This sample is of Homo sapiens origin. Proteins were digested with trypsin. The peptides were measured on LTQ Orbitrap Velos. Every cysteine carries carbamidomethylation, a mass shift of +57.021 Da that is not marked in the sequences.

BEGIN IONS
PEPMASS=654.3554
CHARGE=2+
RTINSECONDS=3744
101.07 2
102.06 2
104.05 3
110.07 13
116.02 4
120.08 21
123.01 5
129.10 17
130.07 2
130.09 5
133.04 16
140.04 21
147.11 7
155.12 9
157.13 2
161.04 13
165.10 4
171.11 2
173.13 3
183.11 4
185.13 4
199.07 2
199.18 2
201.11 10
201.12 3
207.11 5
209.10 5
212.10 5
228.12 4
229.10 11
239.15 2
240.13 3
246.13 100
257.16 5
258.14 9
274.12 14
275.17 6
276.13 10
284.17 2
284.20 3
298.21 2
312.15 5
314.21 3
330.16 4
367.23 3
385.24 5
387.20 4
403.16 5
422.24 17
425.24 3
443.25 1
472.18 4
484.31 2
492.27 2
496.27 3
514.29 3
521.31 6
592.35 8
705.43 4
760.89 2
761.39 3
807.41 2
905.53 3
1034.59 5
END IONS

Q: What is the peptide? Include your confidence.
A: CIESLIAVFQK [near certain]

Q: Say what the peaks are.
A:
y1: 147.11
y2: 275.17
y3: 422.24
y4: 521.31
y5: 592.35
y6: 705.43
y9: 1034.59
b2: 274.12
b3: 403.16
y1-H2O: 129.10
y1-NH3: 130.09
y2-H2O: 257.16
y2-NH3: 258.14
b4-H2O: 472.18
a1: 133.04
a2: 246.13
IA-CO internal: 157.13
AV internal: 171.11
SL-CO internal: 173.13
SL-H2O internal: 183.11
IA internal: 185.13
SL internal: 201.12
FQ internal: 276.13
IAV internal: 284.20
LIA internal: 298.21
IES-H2O internal: 312.15
SLI internal: 314.21
IES internal: 330.16
SLIA internal: 385.24
IESL internal: 443.25
immonium Q: 101.07
immonium E: 102.06
immonium F: 120.08

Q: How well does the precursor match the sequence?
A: Calculated m/z 654.3550 implies an error of +0.6 ppm.

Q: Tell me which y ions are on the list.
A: y1, y2, y3, y4, y5, y6 and y9.

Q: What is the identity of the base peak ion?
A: The peak at m/z 246.13 is assigned to a2, which represents the first 2 residues (CI), charge 1+, minus CO.